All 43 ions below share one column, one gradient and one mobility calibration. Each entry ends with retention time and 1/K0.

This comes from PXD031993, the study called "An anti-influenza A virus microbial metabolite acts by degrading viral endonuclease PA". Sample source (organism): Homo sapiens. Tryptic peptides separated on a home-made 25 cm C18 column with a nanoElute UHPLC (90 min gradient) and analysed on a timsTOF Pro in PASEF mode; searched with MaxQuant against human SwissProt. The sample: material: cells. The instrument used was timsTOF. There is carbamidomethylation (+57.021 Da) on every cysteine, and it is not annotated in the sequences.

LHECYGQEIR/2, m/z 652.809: 14.3 min, 1/K0 0.965
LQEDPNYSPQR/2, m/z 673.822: 15.5 min, 1/K0 0.946
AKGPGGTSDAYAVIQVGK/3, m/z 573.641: 33.9 min, 1/K0 0.825
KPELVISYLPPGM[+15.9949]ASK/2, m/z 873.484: 49.7 min, 1/K0 1.107
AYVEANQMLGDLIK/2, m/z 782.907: 70.4 min, 1/K0 1.067
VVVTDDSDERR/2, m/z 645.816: 8.1 min, 1/K0 0.958
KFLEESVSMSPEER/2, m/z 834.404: 34.4 min, 1/K0 1.082
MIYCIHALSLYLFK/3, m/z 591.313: 80.7 min, 1/K0 0.880
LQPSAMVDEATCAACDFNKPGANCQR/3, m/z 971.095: 55.2 min, 1/K0 1.056
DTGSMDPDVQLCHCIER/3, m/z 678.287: 40.0 min, 1/K0 0.867
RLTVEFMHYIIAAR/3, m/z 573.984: 63.3 min, 1/K0 0.880
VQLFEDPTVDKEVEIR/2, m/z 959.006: 54.1 min, 1/K0 1.175
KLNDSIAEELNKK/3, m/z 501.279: 24.6 min, 1/K0 0.841
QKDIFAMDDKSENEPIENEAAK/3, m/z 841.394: 34.3 min, 1/K0 0.965
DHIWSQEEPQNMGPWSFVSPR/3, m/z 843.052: 72.9 min, 1/K0 0.936
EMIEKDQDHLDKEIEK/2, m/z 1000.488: 17.6 min, 1/K0 1.183
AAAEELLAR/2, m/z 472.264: 28.8 min, 1/K0 0.806
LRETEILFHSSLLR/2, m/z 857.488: 52.2 min, 1/K0 1.172
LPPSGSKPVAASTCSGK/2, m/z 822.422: 9.9 min, 1/K0 1.055
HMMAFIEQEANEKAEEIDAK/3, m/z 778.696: 50.1 min, 1/K0 0.992
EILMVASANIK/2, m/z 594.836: 49.1 min, 1/K0 0.915
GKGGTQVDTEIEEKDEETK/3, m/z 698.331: 11.5 min, 1/K0 0.944
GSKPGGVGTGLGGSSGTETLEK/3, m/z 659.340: 21.8 min, 1/K0 0.873
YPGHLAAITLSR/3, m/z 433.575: 38.7 min, 1/K0 0.777
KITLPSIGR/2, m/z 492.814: 36.6 min, 1/K0 0.828
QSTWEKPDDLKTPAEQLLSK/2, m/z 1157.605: 48.9 min, 1/K0 1.275
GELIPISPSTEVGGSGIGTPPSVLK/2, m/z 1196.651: 73.8 min, 1/K0 1.284
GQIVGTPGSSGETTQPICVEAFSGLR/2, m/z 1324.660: 67.6 min, 1/K0 1.336
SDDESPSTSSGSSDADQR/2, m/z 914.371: 7.3 min, 1/K0 1.071
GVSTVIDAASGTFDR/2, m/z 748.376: 53.0 min, 1/K0 1.010
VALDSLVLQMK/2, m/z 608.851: 67.8 min, 1/K0 0.952
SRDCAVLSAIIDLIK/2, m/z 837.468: 86.7 min, 1/K0 1.110
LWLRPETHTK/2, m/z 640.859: 19.3 min, 1/K0 0.977
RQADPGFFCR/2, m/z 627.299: 25.2 min, 1/K0 0.938
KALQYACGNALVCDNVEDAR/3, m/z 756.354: 36.5 min, 1/K0 0.942
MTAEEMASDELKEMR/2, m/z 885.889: 52.2 min, 1/K0 1.172
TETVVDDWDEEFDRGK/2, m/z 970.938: 51.8 min, 1/K0 1.149
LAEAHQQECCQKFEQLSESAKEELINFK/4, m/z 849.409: 57.9 min, 1/K0 1.063
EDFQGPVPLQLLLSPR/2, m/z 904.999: 86.3 min, 1/K0 1.149
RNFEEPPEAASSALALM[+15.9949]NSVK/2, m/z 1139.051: 75.2 min, 1/K0 1.274
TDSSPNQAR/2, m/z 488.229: 6.3 min, 1/K0 0.815
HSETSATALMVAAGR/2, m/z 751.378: 31.3 min, 1/K0 1.109
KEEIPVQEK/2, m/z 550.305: 10.7 min, 1/K0 0.871